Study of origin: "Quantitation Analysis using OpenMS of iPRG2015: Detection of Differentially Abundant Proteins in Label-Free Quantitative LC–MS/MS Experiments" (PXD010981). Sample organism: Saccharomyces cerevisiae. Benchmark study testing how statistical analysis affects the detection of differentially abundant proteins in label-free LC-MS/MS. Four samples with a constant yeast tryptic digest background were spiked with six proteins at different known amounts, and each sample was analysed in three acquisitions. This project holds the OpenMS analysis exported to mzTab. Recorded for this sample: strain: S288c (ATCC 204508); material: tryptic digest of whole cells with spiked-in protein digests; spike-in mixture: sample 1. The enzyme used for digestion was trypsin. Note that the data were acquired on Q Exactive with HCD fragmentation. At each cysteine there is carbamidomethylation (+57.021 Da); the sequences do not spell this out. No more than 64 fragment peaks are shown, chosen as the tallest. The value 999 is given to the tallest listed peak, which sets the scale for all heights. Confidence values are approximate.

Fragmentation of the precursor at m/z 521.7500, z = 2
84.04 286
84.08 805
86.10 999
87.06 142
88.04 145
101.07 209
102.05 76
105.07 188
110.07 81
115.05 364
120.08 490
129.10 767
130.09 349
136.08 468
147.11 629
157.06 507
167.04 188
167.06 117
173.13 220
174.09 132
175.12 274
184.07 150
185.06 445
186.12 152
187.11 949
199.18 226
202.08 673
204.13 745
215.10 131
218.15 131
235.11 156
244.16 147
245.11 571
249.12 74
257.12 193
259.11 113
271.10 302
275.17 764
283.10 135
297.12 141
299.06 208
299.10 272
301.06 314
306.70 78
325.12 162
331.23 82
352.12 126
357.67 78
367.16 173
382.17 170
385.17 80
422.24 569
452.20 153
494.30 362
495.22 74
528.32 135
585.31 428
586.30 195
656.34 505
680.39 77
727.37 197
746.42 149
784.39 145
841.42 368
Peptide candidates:
1. SNGGAAYFAGK (99%)
Mods: none
Calculated mass: 1041.4880 Da
Explained intensity: 59%
Bonds covered: 9 of 10
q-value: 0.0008
Species: Saccharomyces cerevisiae
Peptide ends: one end was not made by the enzyme
Order not fixed by the main ion series: S1-N2
Assigned peaks: 147.11 = y1, 204.13 = y2, 275.17 = y3, 422.24 = y4, 585.31 = y5, 656.34 = y6, 727.37 = y7, 784.39 = y8, 841.42 = y9, 202.08 = b2, 259.11 = b3, 129.10 = y1-18, 130.09 = y1-17, 186.12 = y2-18, 187.11 = y2-17, 184.07 = b2-18, 185.06 = b2-17, 299.10 = b4-17, 174.09 = a2, 115.05 = internal GG, 235.11 = internal AY, 257.12 = internal GGAA, 382.17 = internal AYF, 84.08 = immonium K-17, 87.06 = immonium N, 120.08 = immonium F, 136.08 = immonium Y